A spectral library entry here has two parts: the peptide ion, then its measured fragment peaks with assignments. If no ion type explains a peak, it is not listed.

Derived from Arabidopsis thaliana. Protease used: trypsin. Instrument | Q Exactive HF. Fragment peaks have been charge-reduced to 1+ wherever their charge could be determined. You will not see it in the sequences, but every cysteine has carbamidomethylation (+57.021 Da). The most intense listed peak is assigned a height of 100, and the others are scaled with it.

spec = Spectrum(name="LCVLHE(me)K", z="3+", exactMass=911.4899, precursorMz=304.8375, ions=[(72.081, 8, "imm. V"), (84.081, 10, "imm. K-NH3"), (86.097, 100, "imm. L/I"), (110.072, 9, "imm. H"), (129.103, 7, "y1-H2O"), (130.087, 4, "y1-NH3"), (133.043, 13, "imm. C(cam)"), (147.112, 6, "y1"), (214.119, 3, "y3++"), (223.155, 3, "LH-CO internal"), (232.111, 43, "CV-CO internal"), (251.150, 10, "LH internal"), (260.106, 9, "CV internal"), (270.660, 3, "y4++"), (272.160, 10, "y2-H2O"), (274.123, 3, "b2"), (281.125, 8, "HE(me) internal"), (290.171, 13, "y2"), (320.195, 3, "y5++"), (350.219, 3, "VLH internal"), (373.190, 2, "b3"), (391.205, 5, "y6-H2O++"), (394.207, 6, "LHE(me) internal"), (427.230, 15, "y3"), (510.252, 2, "CVLH internal"), (540.315, 22, "y4"), (639.380, 4, "y5"), (782.387, 18, "y6-NH3"), (799.413, 27, "y6")])
Reliability: probable, 90%